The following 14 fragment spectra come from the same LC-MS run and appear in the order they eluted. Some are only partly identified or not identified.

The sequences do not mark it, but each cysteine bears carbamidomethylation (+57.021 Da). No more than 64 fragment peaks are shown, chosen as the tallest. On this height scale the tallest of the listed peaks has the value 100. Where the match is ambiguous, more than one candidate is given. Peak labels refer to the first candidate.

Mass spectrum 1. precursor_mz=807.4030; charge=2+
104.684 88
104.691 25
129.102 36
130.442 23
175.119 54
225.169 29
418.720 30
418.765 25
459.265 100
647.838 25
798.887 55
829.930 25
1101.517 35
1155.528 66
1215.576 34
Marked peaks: 175.119 is y1 | 459.265 is y4 | 1101.517 is y11 | 1215.576 is y12 | 1155.528 is b11 | 798.887 is precursor-NH3²⁺
Match: RIENENAAAADVNAR
Confidence in the match: probable
Alternatives: none
Calculated monoisotopic mass: 1612.7917 Da; Precursor error: -0.2 ppm; Bonds covered: 4 of 14; Source protein: Chemotaxis protein MotB (motB, A0ABR4RFR7); Neutral mass: 1612.791 Da; Residues the ladder does not order: R1-E3, E5-D11, V12-A14

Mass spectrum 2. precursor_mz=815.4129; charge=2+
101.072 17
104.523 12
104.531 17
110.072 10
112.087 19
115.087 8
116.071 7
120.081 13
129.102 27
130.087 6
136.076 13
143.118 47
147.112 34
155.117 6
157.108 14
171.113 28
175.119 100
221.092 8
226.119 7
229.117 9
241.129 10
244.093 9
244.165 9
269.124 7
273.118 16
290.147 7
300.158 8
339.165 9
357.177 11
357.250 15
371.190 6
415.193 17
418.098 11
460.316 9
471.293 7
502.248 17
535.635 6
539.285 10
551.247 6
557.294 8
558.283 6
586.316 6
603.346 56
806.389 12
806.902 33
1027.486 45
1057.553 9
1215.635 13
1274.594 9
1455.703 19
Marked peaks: 175.119 is y1 | 290.147 is y2 | 603.346 is y5 | 1215.635 is y10 | 415.193 is b3 | 1027.486 is b8 | 1455.703 is b12 | 157.108 is y1-H2O | 273.118 is y2-NH3 | 586.316 is y5-NH3 | 269.124 is b2-NH3 | 806.902 is precursor-NH3²⁺ | 357.177 is int. QID | 101.072 is imm(Q) | 112.087 is imm(R-NH3)
Match: REEQQQIDTVIDR
Confidence in the match: probable
Alternatives: none
Calculated monoisotopic mass: 1628.8118 Da; Precursor error: -0.3 ppm; Bonds covered: 4 of 12; Source protein: Peptidyl-tRNA hydrolase (pth, Q7WNY2); Neutral mass: 1628.811 Da; Residues the ladder does not order: R1-E3, Q4-D8, T9-I11

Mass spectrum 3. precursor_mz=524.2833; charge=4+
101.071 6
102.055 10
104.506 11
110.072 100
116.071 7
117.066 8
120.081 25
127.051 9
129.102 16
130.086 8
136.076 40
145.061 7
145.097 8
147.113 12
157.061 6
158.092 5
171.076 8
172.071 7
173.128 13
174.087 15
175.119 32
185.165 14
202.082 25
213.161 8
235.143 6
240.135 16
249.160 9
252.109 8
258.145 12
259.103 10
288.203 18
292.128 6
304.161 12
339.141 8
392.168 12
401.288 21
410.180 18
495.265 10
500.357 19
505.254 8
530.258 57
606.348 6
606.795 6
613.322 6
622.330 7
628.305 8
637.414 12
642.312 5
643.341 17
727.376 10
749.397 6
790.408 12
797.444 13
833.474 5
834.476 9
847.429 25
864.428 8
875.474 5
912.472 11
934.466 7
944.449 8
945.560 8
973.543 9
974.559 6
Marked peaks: 147.113 is y1 | 628.305 is y5 | 727.376 is y6 | 864.428 is y7 | 145.061 is b2 | 258.145 is b3 | 129.102 is y1-H2O | 130.086 is y1-NH3 | 127.051 is b2-H2O | 240.135 is b3-H2O | 117.066 is a2 | 102.055 is imm(E) | 110.072 is imm(H) | 136.076 is imm(Y)
Match: GSLYVTRPSLGVHVNTHEK
Confidence in the match: probable
Alternatives: none
Calculated monoisotopic mass: 2093.1018 Da; Precursor error: +1.1 ppm; Bonds covered: 6 of 18; Source protein: Oxidoreductase, zinc-binding dehydrogenase family protein (L490_1684, A0ABR4RC51); Neutral mass: 2093.104 Da; Residues the ladder does not order: G1-S2, Y4-V12, N15-E18
Likely also present: GGHSAIVSTAGNEDCHVILR, charge 4, m/z 524.01; its peaks: 175.119 is y1 | 252.109 is b3 | 288.203 is y2 | 339.141 is b4 | 401.288 is y3 | 410.180 is b5 | 500.357 is y4 | 622.330 is b7 | 637.414 is y5 | 797.444 is y6 | 912.472 is y7

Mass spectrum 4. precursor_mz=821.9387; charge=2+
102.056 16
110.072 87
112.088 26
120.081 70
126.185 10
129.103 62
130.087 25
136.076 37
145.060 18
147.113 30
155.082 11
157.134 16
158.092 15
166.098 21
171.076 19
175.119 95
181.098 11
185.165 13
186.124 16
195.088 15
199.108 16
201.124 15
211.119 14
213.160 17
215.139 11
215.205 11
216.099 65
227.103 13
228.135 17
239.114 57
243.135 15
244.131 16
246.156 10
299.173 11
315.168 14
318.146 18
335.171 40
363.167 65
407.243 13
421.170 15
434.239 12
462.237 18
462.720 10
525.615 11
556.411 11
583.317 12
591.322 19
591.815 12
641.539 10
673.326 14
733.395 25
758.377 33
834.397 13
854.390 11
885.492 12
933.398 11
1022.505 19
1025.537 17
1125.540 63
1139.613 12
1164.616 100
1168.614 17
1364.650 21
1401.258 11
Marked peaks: 175.119 is y1 | 246.156 is y2 | 758.377 is y7 | 591.322 is y11²⁺ | 145.060 is b2 | 216.099 is b3 | 363.167 is b4 | 462.237 is b5 | 885.492 is b9 | 1168.614 is b12 | 158.092 is y1-NH3 | 1164.616 is y11-NH3 | 434.239 is b9-H2O²⁺ | 335.171 is a4 | 102.056 is imm(E) | 112.088 is imm(R-NH3) | 120.081 is imm(F)
Match: SGAFVPGIRPGEQTAR
Confidence in the match: confident
Alternatives: none
Calculated monoisotopic mass: 1641.8587 Da; Precursor error: +2.5 ppm; Bonds covered: 8 of 15; Source protein: Protein translocase subunit SecY (secY, A0ABR4RGR6); Neutral mass: 1641.863 Da; Residues the ladder does not order: S1-G2, P6-R9, P10-E12, Q13-T14

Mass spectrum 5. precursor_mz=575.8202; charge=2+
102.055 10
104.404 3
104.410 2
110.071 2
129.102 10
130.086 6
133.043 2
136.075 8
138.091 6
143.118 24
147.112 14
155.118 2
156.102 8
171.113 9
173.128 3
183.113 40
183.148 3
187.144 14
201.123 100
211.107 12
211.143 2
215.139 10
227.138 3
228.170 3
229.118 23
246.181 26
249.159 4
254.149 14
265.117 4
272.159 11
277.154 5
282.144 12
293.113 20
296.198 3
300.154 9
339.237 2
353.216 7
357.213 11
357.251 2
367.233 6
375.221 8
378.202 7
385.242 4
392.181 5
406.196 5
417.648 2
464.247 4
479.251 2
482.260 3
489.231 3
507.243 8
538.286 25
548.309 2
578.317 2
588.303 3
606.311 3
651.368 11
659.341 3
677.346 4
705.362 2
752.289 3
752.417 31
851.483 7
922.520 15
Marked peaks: 147.112 is y1 | 246.181 is y2 | 375.221 is y3 | 538.286 is y4 | 651.368 is y5 | 752.417 is y6 | 851.483 is y7 | 922.520 is y8 | 229.118 is b2 | 300.154 is b3 | 129.102 is y1-H2O | 130.086 is y1-NH3 | 228.170 is y2-H2O | 357.213 is y3-H2O | 211.107 is b2-H2O | 282.144 is b3-H2O | 482.260 is b5-H2O | 102.055 is a1 | 201.123 is a2 | 272.159 is a3 | 143.118 is int. VA-CO | 171.113 is int. VA | 187.144 is int. TI-CO | 215.139 is int. TI | 249.159 is int. IY-CO | 265.117 is int. YE-CO | 277.154 is int. IY | 293.113 is int. YE | 378.202 is int. TIY | 385.242 is int. AVTI | 392.181 is int. YEV | 406.196 is int. IYE | 507.243 is int. TIYE | 136.075 is imm(Y)
Match: EVAVTIYEVK
Confidence in the match: confident
Alternatives: none
Calculated monoisotopic mass: 1149.6281 Da; Precursor error: -2.0 ppm; Bonds covered: 8 of 9; Source protein: Receptor family ligand-binding protein (L490_1822, A0ABR4RCL6); Neutral mass: 1149.626 Da; Residues the ladder does not order: E1-V2

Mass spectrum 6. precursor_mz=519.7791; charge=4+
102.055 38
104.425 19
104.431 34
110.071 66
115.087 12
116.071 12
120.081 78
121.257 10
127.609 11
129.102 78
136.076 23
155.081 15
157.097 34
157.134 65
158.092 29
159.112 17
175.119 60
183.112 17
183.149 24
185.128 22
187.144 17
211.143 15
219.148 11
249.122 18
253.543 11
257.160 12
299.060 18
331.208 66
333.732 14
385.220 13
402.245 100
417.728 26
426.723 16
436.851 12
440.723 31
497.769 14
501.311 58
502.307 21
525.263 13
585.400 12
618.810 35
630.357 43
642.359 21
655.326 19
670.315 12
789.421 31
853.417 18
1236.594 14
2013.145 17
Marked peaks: 175.119 is y1 | 331.208 is y3 | 402.245 is y4 | 501.311 is y5 | 630.357 is y6 | 655.326 is b5 | 440.723 is b7²⁺ | 1236.594 is b11 | 618.810 is b11²⁺ | 158.092 is y1-NH3 | 257.160 is y2-NH3 | 385.220 is y4-NH3 | 497.769 is y10-H2O²⁺ | 219.148 is a2 | 129.102 is int. GV-CO | 155.081 is int. GP | 157.097 is int. GV | 157.134 is int. LA-CO | 183.149 is int. PL-CO | 185.128 is int. LA | 211.143 is int. PL | 525.263 is int. PQLAD | 102.055 is imm(E) | 110.071 is imm(H) | 120.081 is imm(F)
Match: VFHRDPQLADGPLEVAGVR
Confidence in the match: probable
Alternatives: none
Calculated monoisotopic mass: 2075.0912 Da; Precursor error: -1.9 ppm; Bonds covered: 8 of 18; Source protein: Phenylalanine--tRNA ligase beta subunit (pheT, Q7WKR4); Neutral mass: 2075.087 Da; Residues the ladder does not order: V1-D5, P6-Q7, L8-G11, P12-L13, G17-V18

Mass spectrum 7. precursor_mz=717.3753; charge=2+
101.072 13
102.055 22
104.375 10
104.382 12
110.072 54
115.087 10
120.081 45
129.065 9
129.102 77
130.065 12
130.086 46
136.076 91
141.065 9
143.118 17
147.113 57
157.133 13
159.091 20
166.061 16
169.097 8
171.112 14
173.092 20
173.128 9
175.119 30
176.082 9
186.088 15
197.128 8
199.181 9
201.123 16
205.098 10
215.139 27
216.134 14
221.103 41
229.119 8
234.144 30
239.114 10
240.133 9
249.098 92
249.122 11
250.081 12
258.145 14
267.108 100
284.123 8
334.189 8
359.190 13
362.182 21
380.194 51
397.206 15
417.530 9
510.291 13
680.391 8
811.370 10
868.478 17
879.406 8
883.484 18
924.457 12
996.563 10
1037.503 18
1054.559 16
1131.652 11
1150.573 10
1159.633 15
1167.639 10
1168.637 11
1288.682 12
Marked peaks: 147.113 is y1 | 234.144 is y2 | 397.206 is y3 | 510.291 is y4 | 680.391 is y6 | 868.478 is y8 | 1054.559 is y9 | 1167.639 is y10 | 267.108 is b2 | 380.194 is b3 | 811.370 is b7 | 924.457 is b8 | 129.102 is y1-H2O | 130.086 is y1-NH3 | 216.134 is y2-H2O | 249.098 is b2-H2O | 362.182 is b3-H2O | 102.055 is a1 | 239.114 is a2 | 143.118 is int. GL-CO | 171.112 is int. GL | 359.190 is int. STGL | 110.072 is imm(H) | 136.076 is imm(Y) | 159.091 is imm(W) | 1168.637 is y10+i
Match: EHLWSTGLLYSK
Confidence in the match: confident
Alternatives: none
Calculated monoisotopic mass: 1432.7351 Da; Precursor error: +0.7 ppm; Bonds covered: 9 of 11; Source protein: Protein tex (tex, A0ABR4RHD6); Neutral mass: 1432.736 Da; Residues the ladder does not order: E1-H2, S5-T6

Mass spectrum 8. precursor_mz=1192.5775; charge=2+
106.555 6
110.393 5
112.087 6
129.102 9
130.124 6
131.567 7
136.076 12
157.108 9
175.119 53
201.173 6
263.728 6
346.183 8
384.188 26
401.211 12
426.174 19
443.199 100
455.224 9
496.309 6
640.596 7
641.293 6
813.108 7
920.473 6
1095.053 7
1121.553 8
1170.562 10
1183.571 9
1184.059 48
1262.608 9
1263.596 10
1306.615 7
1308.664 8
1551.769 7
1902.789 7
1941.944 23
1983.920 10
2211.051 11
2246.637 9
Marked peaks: 175.119 is y1 | 401.211 is y3 | 1121.553 is y10 | 1941.944 is y17 | 443.199 is b4 | 1263.596 is b11 | 1983.920 is b18 | 157.108 is y1-H2O | 384.188 is y3-NH3 | 455.224 is y4-NH3 | 2211.051 is y20-NH3 | 426.174 is b4-NH3 | 1183.571 is precursor-H2O²⁺ | 1184.059 is precursor-NH3²⁺ | 112.087 is imm(R-NH3) | 136.076 is imm(Y)
Match: RGNDYSLLNTESANLTYAPER
Confidence in the match: possible
Alternatives: none
Neutral mass: 2383.140 Da

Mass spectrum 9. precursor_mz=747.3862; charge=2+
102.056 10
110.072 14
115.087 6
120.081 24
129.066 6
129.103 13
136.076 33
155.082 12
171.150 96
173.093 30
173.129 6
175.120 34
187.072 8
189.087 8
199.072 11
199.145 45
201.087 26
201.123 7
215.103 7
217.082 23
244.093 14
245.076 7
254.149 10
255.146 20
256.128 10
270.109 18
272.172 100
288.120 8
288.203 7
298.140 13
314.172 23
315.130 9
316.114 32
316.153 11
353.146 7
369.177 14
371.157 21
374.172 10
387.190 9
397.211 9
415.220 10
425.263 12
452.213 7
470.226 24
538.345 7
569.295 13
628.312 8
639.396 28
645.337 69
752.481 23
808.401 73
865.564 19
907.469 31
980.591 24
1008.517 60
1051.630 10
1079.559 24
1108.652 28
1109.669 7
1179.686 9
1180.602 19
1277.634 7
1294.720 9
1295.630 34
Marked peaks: 175.120 is y1 | 272.172 is y2 | 645.337 is y5 | 808.401 is y6 | 907.469 is y7 | 1008.517 is y8 | 1079.559 is y9 | 1180.602 is y10 | 1295.630 is y11 | 199.145 is b2 | 314.172 is b3 | 415.220 is b4 | 255.146 is y2-NH3 | 628.312 is y5-NH3 | 397.211 is b4-H2O | 569.295 is b6-H2O | 171.150 is a2 | 155.082 is int. TA-H2O | 173.093 is int. TA | 173.129 is int. TV-CO | 189.087 is int. DT-CO | 199.072 is int. DT-H2O | 201.123 is int. TV | 215.103 is int. VD | 217.082 is int. DT | 270.109 is int. DTA-H2O | 288.120 is int. DTA | 298.140 is int. VDT-H2O | 316.153 is int. VDT | 374.172 is int. PFE | 387.190 is int. VDTA | 102.056 is imm(E) | 120.081 is imm(F) | 136.076 is imm(Y)
Match: VVDTATVYPFEPR
Confidence in the match: confident
Alternatives: none
Calculated monoisotopic mass: 1492.7562 Da; Precursor error: +1.1 ppm; Bonds covered: 9 of 12; Source protein: Protein tex (tex, A0ABR4RHD6); Neutral mass: 1492.758 Da; Residues the ladder does not order: P9-E11
Likely also present: AEDAGADLITLHLR, charge 2, m/z 747.90; its peaks: 201.087 is b2 | 288.203 is y2 | 316.114 is b3 | 425.263 is y3 | 538.345 is y4 | 639.396 is y5 | 752.481 is y6 | 865.564 is y7 | 980.591 is y8 | 1051.630 is y9 | 1108.652 is y10 | 1179.686 is y11 | 1294.720 is y12

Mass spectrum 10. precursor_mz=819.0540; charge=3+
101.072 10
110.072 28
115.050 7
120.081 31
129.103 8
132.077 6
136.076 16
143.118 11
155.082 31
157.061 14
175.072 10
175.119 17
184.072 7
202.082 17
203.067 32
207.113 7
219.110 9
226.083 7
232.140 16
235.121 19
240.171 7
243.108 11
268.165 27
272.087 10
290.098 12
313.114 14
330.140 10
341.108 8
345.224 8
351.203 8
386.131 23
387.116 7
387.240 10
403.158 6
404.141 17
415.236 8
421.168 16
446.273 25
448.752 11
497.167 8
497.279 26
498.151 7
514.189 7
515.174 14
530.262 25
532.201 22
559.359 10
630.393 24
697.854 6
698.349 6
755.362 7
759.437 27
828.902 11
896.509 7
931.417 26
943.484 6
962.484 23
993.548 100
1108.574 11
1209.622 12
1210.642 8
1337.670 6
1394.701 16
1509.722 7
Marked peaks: 175.119 is y1 | 232.140 is y2 | 345.224 is y3 | 446.273 is y4 | 559.359 is y5 | 630.393 is y6 | 759.437 is y7 | 448.752 is y8²⁺ | 993.548 is y9 | 497.279 is y9²⁺ | 1108.574 is y10 | 1209.622 is y11 | 1337.670 is y13 | 1394.701 is y14 | 697.854 is y14²⁺ | 1509.722 is y15 | 755.362 is y15²⁺ | 828.902 is y16²⁺ | 962.484 is y19²⁺ | 203.067 is b2 | 290.098 is b3 | 404.141 is b4 | 532.201 is b5 | 272.087 is b3-H2O | 386.131 is b4-H2O | 387.116 is b4-NH3 | 514.189 is b5-H2O | 515.174 is b5-NH3 | 175.072 is a2 | 115.050 is int. GG | 155.082 is int. PG | 184.072 is int. SN-H2O | 202.082 is int. SN | 235.121 is int. PH | 243.108 is int. NQ | 268.165 is int. PGL | 330.140 is int. SNQ | 415.236 is int. PGLF | 530.262 is int. PGLFD | 101.072 is imm(Q) | 110.072 is imm(H) | 120.081 is imm(F)
Match: SDSNQPGLFDGGATDPHEAITLGR
Confidence in the match: confident
Alternatives: none
Calculated monoisotopic mass: 2454.1411 Da; Precursor error: -0.4 ppm; Bonds covered: 19 of 23; Source protein: DNA topoisomerase 4 subunit A (parC, A0ABR4RCH6); Neutral mass: 2454.140 Da; Residues the ladder does not order: S1-D2, P6-L8, G12-A13

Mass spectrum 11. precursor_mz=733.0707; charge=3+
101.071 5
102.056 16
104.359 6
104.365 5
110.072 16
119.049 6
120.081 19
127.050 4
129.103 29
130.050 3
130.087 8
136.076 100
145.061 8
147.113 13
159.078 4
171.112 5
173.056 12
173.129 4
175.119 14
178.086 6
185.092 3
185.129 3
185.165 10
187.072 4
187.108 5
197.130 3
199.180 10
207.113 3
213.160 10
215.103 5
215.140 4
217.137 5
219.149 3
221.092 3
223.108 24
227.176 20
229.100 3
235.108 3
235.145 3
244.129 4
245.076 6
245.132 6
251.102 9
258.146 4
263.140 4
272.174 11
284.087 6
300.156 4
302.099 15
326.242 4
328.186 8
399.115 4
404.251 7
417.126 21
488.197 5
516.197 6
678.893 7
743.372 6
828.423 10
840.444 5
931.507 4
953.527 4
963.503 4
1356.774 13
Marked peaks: 147.113 is y1 | 404.251 is y3 | 931.507 is y8 | 1356.774 is y12 | 678.893 is y12²⁺ | 173.056 is b2 | 302.099 is b3 | 417.126 is b4 | 516.197 is b5 | 129.103 is y1-H2O | 130.087 is y1-NH3 | 258.146 is y2-H2O | 284.087 is b3-H2O | 399.115 is b4-H2O | 145.061 is a2 | 488.197 is a5 | 300.156 is int. EAV | 326.242 is int. VII | 328.186 is int. DVI | 102.056 is imm(E)
Match: DGEDVIIVPSLKDEAVIKEK
Confidence in the match: probable
Alternatives: none
Calculated monoisotopic mass: 2196.1889 Da; Precursor error: +0.6 ppm; Bonds covered: 8 of 19; Source protein: Redoxin (L490_3308, A0ABR4RAP8); Neutral mass: 2196.190 Da; Residues the ladder does not order: D1-G2, I6-V8, P9-K12, D13-I17, K18-E19

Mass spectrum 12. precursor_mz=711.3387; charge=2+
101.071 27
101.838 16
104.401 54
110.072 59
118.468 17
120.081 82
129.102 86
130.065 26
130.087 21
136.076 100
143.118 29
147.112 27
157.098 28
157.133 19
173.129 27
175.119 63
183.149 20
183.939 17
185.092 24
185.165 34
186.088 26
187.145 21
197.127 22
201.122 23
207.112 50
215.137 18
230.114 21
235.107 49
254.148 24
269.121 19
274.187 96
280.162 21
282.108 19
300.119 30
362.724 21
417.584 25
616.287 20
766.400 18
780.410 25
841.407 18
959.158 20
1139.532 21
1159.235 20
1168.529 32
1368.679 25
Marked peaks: 175.119 is y1 | 274.187 is y2 | 780.410 is y6 | 1168.529 is y10 | 157.098 is b2 | 254.148 is b3 | 129.102 is a2 | 282.108 is int. PSD-H2O | 300.119 is int. PSD | 120.081 is imm(F)
Match: GVPSDADLMFDVR
Confidence in the match: probable
Alternatives: none
Calculated monoisotopic mass: 1420.6657 Da; Precursor error: -2.0 ppm; Bonds covered: 5 of 12; Source protein: Nucleotide-binding protein BB4511 (BB4511, Q7WEX0); Neutral mass: 1420.663 Da; Residues the ladder does not order: G1-V2, S4-D7, L8-D11

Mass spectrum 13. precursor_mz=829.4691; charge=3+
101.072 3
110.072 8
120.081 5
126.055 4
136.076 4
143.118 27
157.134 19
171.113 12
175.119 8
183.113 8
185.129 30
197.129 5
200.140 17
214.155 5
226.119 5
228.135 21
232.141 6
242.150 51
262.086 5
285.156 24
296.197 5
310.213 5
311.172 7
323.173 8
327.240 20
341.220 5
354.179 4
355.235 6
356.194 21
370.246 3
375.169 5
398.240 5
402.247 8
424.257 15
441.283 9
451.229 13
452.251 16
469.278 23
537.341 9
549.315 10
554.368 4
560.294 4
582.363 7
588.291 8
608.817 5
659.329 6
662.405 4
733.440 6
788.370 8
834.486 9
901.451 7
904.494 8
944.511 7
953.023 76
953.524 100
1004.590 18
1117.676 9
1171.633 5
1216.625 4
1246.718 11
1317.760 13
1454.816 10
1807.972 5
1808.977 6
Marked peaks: 175.119 is y1 | 232.141 is y2 | 402.247 is y4 | 549.315 is y5 | 662.405 is y6 | 733.440 is y7 | 834.486 is y8 | 1004.590 is y10 | 1117.676 is y11 | 1246.718 is y12 | 1317.760 is y13 | 1454.816 is y14 | 1807.972 is y17 | 904.494 is y17²⁺ | 953.023 is y18²⁺ | 185.129 is b2 | 242.150 is b3 | 355.235 is b4 | 469.278 is b5 | 582.363 is b6 | 944.511 is y18-NH3²⁺ | 452.251 is b5-NH3 | 157.134 is a2 | 214.155 is a3 | 327.240 is a4 | 441.283 is a5 | 554.368 is a6 | 143.118 is int. GI-CO | 171.113 is int. GI | 200.140 is int. IN-CO | 226.119 is int. PQ | 228.135 is int. IN | 285.156 is int. GIN | 323.173 is int. PPQ | 341.220 is int. INI | 354.179 is int. PQQ | 356.194 is int. AGIN | 398.240 is int. GINI | 451.229 is int. PPQQ | 588.291 is int. PPQQH | 659.329 is int. PPQQHA | 101.072 is imm(Q) | 110.072 is imm(H) | 120.081 is imm(F) | 953.524 is y18²⁺+i | 1808.977 is y17+i
Match: IAGINIPPQQHAEIGLTAIFGIGR
Confidence in the match: confident
Alternatives: none
Calculated monoisotopic mass: 2485.3805 Da; Precursor error: +2.0 ppm; Bonds covered: 18 of 23; Source protein: Small ribosomal subunit protein uS13 (rpsM, Q7WRA0); Neutral mass: 2485.385 Da; Residues the ladder does not order: I1-A2, P8-Q10, G15-L16, G21-I22

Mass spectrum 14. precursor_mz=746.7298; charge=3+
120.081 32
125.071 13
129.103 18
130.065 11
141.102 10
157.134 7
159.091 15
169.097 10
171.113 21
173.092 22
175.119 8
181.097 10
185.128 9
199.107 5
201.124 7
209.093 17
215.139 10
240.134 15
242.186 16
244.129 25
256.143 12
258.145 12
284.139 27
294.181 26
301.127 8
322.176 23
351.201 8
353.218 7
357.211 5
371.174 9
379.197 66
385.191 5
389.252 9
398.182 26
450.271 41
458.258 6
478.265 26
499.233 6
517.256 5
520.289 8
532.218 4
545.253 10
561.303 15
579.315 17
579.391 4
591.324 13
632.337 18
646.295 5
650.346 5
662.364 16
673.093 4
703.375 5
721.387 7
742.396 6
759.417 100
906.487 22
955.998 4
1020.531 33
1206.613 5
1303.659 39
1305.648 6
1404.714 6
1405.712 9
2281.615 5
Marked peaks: 175.119 is y1 | 389.252 is y3 | 520.289 is y4 | 591.324 is y5 | 662.364 is y6 | 759.417 is y7 | 906.487 is y8 | 1020.531 is y9 | 1206.613 is y10 | 1303.659 is y11 | 1404.714 is y12 | 209.093 is b2 | 322.176 is b3 | 379.197 is b4 | 478.265 is b5 | 579.315 is b6 | 650.346 is b7 | 721.387 is b8 | 742.396 is y7-NH3 | 561.303 is b6-H2O | 632.337 is b7-H2O | 703.375 is b8-H2O | 181.097 is a2 | 294.181 is a3 | 351.201 is a4 | 450.271 is a5 | 141.102 is int. PA-CO | 157.134 is int. AI-CO | 169.097 is int. PA | 171.113 is int. IG | 173.092 is int. TA | 185.128 is int. AI | 199.107 is int. TP | 201.124 is int. VT | 215.139 is int. IT | 240.134 is int. PAA | 244.129 is int. TAA | 256.143 is int. PW-CO | 258.145 is int. GVT | 284.139 is int. PW | 301.127 is int. WN | 357.211 is int. TAAI | 371.174 is int. PAAM | 398.182 is int. PWN | 499.233 is int. TPWN | 545.253 is int. PWNF | 120.081 is imm(F) | 159.091 is imm(W) | 1405.712 is y12+i
Match: (pyro)-QPIGVTAAITPWNFPAAMITR
Confidence in the match: confident
Alternatives: none
Calculated monoisotopic mass: 2237.1667 Da; Precursor error: +0.4 ppm; Bonds covered: 18 of 20; Source protein: Succinate-semialdehyde dehydrogenase [NAD(P)+] (L490_1587, A0ABR4RCX0); Neutral mass: 2237.168 Da; Residues the ladder does not order: Q1-P2, I19-T20

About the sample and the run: Sample origin: Bordetella bronchiseptica. Proteins were cut into peptides with trypsin. The measurements were made on Q Exactive.